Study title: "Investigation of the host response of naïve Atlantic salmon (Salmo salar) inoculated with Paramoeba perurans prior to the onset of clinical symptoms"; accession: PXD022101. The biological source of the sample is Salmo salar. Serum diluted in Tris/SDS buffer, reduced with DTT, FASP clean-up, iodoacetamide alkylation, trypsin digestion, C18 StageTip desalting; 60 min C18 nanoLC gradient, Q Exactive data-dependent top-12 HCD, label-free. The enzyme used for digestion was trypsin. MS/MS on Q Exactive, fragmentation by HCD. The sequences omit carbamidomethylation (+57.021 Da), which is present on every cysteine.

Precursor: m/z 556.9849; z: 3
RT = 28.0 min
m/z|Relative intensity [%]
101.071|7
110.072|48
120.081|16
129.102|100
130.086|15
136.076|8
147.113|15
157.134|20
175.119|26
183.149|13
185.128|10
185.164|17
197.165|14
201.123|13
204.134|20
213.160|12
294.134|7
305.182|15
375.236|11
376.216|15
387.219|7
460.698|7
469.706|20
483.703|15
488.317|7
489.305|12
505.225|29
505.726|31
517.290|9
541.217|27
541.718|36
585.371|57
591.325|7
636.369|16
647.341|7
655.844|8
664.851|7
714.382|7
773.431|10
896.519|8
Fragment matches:
147.11,y1
204.13,y2
305.18,y3
376.22,y4
489.31,y5
636.37,y6
773.43,y7
387.22,y7^2
664.85,y12^2
714.38,y13^2
896.52,b8
517.29,b9^2
129.10,y1-18
130.09,y1-17
591.33,y11-18^2
655.84,y12-18^2
101.07,immonium Q
110.07,immonium H
120.08,immonium F
Best hit: KLVEQANLHFIATGK, probability 99%
Formula: C76H125N21O21; Error: -1.8 ppm; Explained intensity: 47%; Bond coverage: 9 of 14; Measured neutral mass: 1667.933 Da